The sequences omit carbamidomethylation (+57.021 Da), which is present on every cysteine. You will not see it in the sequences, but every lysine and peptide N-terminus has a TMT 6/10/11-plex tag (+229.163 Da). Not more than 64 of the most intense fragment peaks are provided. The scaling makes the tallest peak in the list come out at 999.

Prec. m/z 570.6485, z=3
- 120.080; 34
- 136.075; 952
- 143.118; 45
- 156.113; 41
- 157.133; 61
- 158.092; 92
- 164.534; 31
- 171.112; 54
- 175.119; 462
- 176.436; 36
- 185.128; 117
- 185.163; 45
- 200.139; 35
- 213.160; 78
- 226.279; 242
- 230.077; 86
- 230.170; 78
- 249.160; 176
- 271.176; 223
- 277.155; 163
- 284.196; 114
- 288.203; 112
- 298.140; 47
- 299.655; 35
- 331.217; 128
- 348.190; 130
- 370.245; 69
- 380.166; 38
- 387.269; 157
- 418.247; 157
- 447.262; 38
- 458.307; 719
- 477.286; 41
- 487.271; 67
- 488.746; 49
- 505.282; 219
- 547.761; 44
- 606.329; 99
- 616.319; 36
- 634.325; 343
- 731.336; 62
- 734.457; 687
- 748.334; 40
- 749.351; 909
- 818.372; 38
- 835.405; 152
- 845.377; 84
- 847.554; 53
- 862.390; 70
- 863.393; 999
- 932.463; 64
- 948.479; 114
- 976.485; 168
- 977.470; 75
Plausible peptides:
- TSSEDNLYLAVLR, probability 99%
Chemical formula: C72[13C]4H125N18[15N]O25
Share of listed intensity explained: 88%
Bond coverage: 11 of 12
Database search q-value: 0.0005
Source protein: Isoform 4 of Plectin (PLEC, Q15149-4)
Species: Homo sapiens
Neutral mass: 1708.924 Da
Residues the ladder does not order: Y8-L9
Peak assignments:
b6: 863.393
immonium Y: 136.075
b5: 749.351
y4: 458.307
y6: 734.457
y1: 175.119
b4: 634.325
y2-NH3: 271.176
b3: 505.282
internal LY-CO: 249.160
b7: 976.485
internal LY: 277.155
y3: 387.269
b2: 418.247
internal YLA: 348.190
b1: 331.217
internal LA: 185.128
internal LAV: 284.196
a7: 948.479
y2: 288.203
a4: 606.329
y1-NH3: 158.092
internal DN: 230.077
b6-H2O: 845.377
whole tag: 230.170
internal VL: 213.160
y3-NH3: 370.245
b3-H2O: 487.271
b5-H2O: 731.336
internal LA-CO: 157.133
internal AV: 171.112
internal AV-CO: 143.118
internal VL-CO: 185.163
a3: 477.286
internal YLAV: 447.262
b4-H2O: 616.319

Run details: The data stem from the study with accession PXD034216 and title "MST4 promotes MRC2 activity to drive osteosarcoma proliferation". The biological material was derived from Homo sapiens. Sample details: strain: SaOS-2; material: osteosarcoma cells; tmt mix: MST4 overexpression and empty vector control, three replicates each. Digestion of the proteins employed trypsin. Mass spectrometer: Orbitrap Fusion. Fragmentation method: HCD.